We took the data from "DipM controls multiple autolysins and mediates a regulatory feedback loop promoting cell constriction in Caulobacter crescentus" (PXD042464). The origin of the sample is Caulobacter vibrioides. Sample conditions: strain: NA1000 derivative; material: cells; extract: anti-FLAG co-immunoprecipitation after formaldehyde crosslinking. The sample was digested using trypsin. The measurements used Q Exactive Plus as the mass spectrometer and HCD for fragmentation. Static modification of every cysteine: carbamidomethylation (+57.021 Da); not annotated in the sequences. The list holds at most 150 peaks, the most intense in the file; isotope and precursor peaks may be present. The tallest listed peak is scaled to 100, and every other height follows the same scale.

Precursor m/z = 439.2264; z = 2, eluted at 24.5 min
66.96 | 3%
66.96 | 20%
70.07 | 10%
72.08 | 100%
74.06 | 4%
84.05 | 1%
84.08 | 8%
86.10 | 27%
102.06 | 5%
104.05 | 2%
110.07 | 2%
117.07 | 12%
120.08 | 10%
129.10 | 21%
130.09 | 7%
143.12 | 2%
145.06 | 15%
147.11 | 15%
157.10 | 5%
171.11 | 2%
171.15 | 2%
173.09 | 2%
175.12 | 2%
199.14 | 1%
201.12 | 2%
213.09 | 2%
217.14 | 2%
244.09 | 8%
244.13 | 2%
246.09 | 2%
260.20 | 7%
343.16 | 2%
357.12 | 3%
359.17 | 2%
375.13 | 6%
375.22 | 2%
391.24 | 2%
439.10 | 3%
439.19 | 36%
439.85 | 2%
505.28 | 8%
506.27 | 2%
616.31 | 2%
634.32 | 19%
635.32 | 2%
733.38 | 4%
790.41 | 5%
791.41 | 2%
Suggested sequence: SGVENMLK
Confidence: 0.99
Modifications: none; Elemental formula: C36H64N10O13S; Calculated monoisotopic mass: 876.4375 Da; Bond coverage: 7 of 7; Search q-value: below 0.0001; Protein: Mitochondrial-type Fe-S cluster assembly protein NFU (CCNA_00060, A0A0H3C5V1); Residues: 170-177; Organism: Caulobacter vibrioides
Assigned peaks: y1 at 147.11, y2 at 260.20, y3 at 391.24, y4 at 505.28, y5 at 634.32, y6 at 733.38, y7 at 790.41, b2 at 145.06, b3 at 244.13, y1-H2O at 129.10, y1-NH3 at 130.09, y5-H2O at 616.31, a2 at 117.07, internal GV at 157.10, internal EN at 244.09, internal NM at 246.09, internal VEN at 343.16, internal ENM-H2O at 357.12, internal NML at 359.17, internal ENM at 375.13, imm. V at 72.08, imm. E-H2O at 84.05, imm. K-NH3 at 84.08, imm. L/I at 86.10, imm. E at 102.06, imm. M at 104.05, y5 13C at 635.32, y7 13C at 791.41